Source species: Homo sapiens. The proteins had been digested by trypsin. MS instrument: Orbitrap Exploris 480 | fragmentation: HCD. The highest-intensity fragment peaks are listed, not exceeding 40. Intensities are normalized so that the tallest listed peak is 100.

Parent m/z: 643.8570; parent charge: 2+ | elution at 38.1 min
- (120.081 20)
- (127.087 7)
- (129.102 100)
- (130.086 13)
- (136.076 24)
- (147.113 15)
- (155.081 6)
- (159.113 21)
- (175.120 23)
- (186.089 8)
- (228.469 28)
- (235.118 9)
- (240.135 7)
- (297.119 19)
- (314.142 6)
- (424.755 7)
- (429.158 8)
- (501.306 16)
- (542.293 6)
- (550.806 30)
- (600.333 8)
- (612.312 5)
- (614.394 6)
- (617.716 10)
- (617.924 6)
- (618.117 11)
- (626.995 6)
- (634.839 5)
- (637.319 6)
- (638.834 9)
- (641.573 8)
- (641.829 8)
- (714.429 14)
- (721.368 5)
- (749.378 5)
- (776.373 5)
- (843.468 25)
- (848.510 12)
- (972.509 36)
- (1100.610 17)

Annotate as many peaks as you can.
175.120 [y(1)] | 714.429 [y(6)] | 843.468 [y(7)] | 972.509 [y(8)] | 1100.610 [y(9)] | 550.806 [y(9)++] | 600.333 [y(10)++] | 542.293 [y(9)-NH3++] | 159.113 [a(2)] | 634.839 [precursor-H2O++]

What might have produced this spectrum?
SVKEEAQNLIR
P(correct): 0.99

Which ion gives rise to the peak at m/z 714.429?
m/z 714.429, ion y(6), the last 6 residues (AQNLIR), charge 1+.